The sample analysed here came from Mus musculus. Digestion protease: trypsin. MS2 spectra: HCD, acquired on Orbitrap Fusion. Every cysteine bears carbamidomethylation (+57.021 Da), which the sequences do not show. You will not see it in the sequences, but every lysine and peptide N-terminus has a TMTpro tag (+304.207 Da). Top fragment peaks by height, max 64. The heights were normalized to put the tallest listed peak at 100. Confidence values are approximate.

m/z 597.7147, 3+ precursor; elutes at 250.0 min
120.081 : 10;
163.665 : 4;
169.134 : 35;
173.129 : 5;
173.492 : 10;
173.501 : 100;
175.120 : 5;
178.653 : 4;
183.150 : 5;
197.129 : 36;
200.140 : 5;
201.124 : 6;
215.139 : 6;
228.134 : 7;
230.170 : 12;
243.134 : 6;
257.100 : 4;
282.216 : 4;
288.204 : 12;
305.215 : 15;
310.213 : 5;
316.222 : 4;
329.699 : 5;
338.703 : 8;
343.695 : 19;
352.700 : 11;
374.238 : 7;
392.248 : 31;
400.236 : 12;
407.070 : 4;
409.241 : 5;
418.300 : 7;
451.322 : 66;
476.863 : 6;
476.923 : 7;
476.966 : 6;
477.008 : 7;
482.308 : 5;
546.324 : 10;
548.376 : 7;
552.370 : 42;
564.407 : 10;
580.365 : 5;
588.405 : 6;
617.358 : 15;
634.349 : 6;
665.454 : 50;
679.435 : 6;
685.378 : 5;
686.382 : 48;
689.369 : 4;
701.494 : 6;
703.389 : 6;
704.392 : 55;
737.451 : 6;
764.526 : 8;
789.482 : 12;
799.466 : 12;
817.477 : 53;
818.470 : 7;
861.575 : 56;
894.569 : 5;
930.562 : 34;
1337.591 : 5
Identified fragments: 451.322 is y1, 861.575 is y5, 704.392 is b5, 817.477 is b6, 665.454 is y3, 686.382 is b5-H2O, 552.370 is y2, 197.129 is int. PV, 169.134 is int. PV-CO, 930.562 is b7, 392.248 is b1, 305.215 is tag ion, 617.358 is b4, 799.466 is b6-H2O, 789.482 is a6, 546.324 is b3, 764.526 is y4, 201.124 is int. SL, 215.139 is int. LT, 310.213 is int. LPV, 173.129 is int. SL-CO
What it could be:
1. SPGASLLPVLTK (99%)
Modified residues: only the fixed ones; Molecular formula: C70[13C]14H145N15[15N]4O22; Precursor mass error: +3.3 ppm; Matched intensity: 61%; Measured neutral mass: 1790.122 Da